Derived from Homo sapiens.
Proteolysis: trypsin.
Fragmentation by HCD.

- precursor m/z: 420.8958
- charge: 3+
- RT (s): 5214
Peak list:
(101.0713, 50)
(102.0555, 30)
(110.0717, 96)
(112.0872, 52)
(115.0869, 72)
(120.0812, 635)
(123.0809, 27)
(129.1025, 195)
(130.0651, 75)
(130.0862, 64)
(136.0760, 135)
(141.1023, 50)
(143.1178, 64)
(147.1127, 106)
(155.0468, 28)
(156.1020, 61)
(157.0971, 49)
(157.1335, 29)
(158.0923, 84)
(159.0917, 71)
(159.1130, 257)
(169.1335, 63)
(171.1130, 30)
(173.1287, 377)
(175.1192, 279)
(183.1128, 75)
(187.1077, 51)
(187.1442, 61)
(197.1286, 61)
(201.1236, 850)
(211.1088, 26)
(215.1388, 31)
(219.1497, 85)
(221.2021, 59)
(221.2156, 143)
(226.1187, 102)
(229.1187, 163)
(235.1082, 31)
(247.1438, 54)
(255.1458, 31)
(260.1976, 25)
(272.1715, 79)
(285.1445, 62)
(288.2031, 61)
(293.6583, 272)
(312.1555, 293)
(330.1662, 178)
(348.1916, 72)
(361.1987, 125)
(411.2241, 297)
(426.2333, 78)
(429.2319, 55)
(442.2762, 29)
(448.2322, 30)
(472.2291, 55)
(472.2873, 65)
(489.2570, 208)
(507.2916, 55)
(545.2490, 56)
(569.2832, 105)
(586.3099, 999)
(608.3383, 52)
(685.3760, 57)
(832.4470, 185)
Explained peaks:
mz,ion
586.31,y4
201.12,a2
120.08,immonium F
411.22,b4-H2O
312.16,b3-H2O
175.12,y1
293.66,y4^2
489.26,y3
832.45,y6
330.17,b3
229.12,b2
361.20,y2
569.28,y4-NH3
226.12,PQ internal
219.15,VF-CO internal
158.09,y1-NH3
348.19,TVF internal
159.09,immonium W
169.13,VP-CO internal
285.14,y4-NH3^2
197.13,VP internal
187.14,IT-CO internal
685.38,y5
472.23,y3-NH3
429.23,b4
247.14,VF internal
112.09,immonium R-NH3
101.07,immonium Q
215.14,IT internal
211.11,b2-H2O
Possible sequences:
1. DITVFVPQWR | 99%
Mods: none
Calculated monoisotopic mass: 1259.6663 Da
Mass error: -0.5 ppm
Matched intensity: 68%
From protein: Protein KHNYN (KHNYN, O15037)
Residues: 476-485
Measured neutral mass: 1259.666 Da
Order not shown by the fragments: D1-I2